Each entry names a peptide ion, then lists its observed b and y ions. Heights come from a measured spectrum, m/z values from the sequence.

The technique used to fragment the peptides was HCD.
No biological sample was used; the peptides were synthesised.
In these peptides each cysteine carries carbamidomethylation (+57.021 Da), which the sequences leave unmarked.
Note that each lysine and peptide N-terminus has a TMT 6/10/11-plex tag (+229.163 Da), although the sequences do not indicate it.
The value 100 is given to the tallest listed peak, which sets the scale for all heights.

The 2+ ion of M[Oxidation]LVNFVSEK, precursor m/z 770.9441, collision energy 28
376.276	100	y1
377.206	63	b1
490.290	45	b2
505.318	29	y2
589.358	52	b3
592.350	87	y3
691.419	42	y4
703.401	31	b4
838.487	35	y5
850.469	19	b5
949.538	18	b6
952.530	62	y6
1036.570	7	b7
1051.599	37	y7
1164.683	27	y8

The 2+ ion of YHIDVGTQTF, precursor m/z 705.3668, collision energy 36
166.086	19	y1
267.134	13	y2
393.234	22	b1
429.240	16	b5²⁺
457.750	32	b6²⁺
508.274	6	b7²⁺
530.292	80	b2
572.303	1	b8²⁺
643.377	26	b3
758.403	100	b4
857.472	22	b5
914.493	24	b6
1015.541	8	b7
1143.600	2	b8

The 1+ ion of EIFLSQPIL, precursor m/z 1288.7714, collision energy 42
245.186	1	y2
359.213	100	b1
472.297	59	b2
619.365	47	b3
732.449	12	b4
819.481	4	b5

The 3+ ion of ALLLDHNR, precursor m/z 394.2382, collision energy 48
175.119	18	y1
213.614	4	y3²⁺
289.162	12	y2
301.207	100	b1
414.291	45	b2
426.221	16	y3
527.375	5	b3
541.248	3	y4

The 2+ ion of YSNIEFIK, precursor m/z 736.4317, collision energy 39
376.276	100	y1
393.234	54	b1
480.266	28	b2
489.360	39	y2
594.308	64	b3
636.428	44	y3
707.393	30	b4
765.471	31	y4
836.435	61	b5
878.555	10	y5
983.504	35	b6
992.598	6	y6
1079.630	16	y7
1096.588	13	b7

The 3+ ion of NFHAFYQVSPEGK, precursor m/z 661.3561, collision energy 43
314.674	100	b3²⁺
330.200	6	y4²⁺
344.213	17	b1
350.192	85	b4²⁺
376.276	18	y1
423.727	24	b5²⁺
433.297	39	y2
491.282	51	b2
505.258	5	b6²⁺
562.340	17	y3
569.288	2	b7²⁺
628.340	29	b3
659.393	29	y4
699.378	21	b4
746.425	17	y5
845.493	4	y6
846.446	7	b5
1009.509	2	b6

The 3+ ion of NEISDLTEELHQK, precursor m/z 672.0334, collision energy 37
321.200	51	y3²⁺
344.213	8	b1
376.276	65	y1
377.742	7	y4²⁺
442.264	2	y5²⁺
473.256	31	b2
504.334	100	y2
506.785	2	y6²⁺
586.340	26	b3
613.851	2	y8²⁺
641.393	61	y3
673.372	23	b4
714.880	1	y10²⁺
754.477	15	y4
755.883	2	b11²⁺
788.399	86	b5
819.912	2	b12²⁺
883.520	7	y5
901.483	27	b6
1002.531	14	b7
1012.562	6	y6
1131.573	16	b8
1260.616	28	b9
1373.700	9	b10
1428.753	2	y10

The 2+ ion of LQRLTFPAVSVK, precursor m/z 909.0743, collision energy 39
343.254	76	b1
376.276	100	y1
471.313	45	b2
475.344	23	y2
543.337	9	b7²⁺
562.376	37	y3
578.856	14	b8²⁺
627.414	30	b3
628.390	8	b9²⁺
661.445	13	y4
671.906	3	b10²⁺
740.498	3	b4
829.534	38	y6
841.546	7	b5
976.603	10	y7
988.614	10	b6
1077.651	6	y8
1156.704	8	b8
1190.735	5	y9
1255.772	5	b9
1342.804	4	b10
1441.873	6	b11

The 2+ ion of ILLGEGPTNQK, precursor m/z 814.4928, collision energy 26
343.254	91	b1
376.276	30	y1
408.742	1	y5²⁺
437.253	2	y6²⁺
456.338	86	b2
504.334	18	y2
530.285	3	y8²⁺
569.422	93	b3
586.827	3	y9²⁺
618.377	14	y3
626.444	26	b4
643.369	9	y10²⁺
719.425	3	y4
755.486	75	b5
812.508	29	b6
816.478	34	y5
873.499	93	y6
1002.542	21	y7
1010.608	7	b8
1059.563	100	y8
1124.651	8	b9
1172.647	56	y9
1252.710	11	b10
1285.731	62	y10

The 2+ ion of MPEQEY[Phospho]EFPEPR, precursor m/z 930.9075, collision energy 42
175.119	25	y1
272.172	100	y2
361.211	42	b1
401.214	1	y3
458.263	2	b2
498.267	14	y4
587.306	8	b3
645.336	13	y5
715.365	5	b4
774.378	2	y6
844.407	7	b5
1017.408	2	y7
1087.437	1	b6
1216.479	2	b7
1500.604	2	y11

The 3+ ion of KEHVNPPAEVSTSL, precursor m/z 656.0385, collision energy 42
110.071	7	immonium H
132.102	15	y1
219.134	25	y2
294.218	1	b1²⁺
320.182	1	y3
358.739	14	b2²⁺
427.268	46	b3²⁺
476.803	24	b4²⁺
533.824	100	b5²⁺
582.351	27	b6²⁺
587.428	8	b1
630.877	3	b7²⁺
666.395	11	b8²⁺
716.471	8	b2
730.917	12	b9²⁺
853.530	12	b3
952.598	5	b4
1066.641	23	b5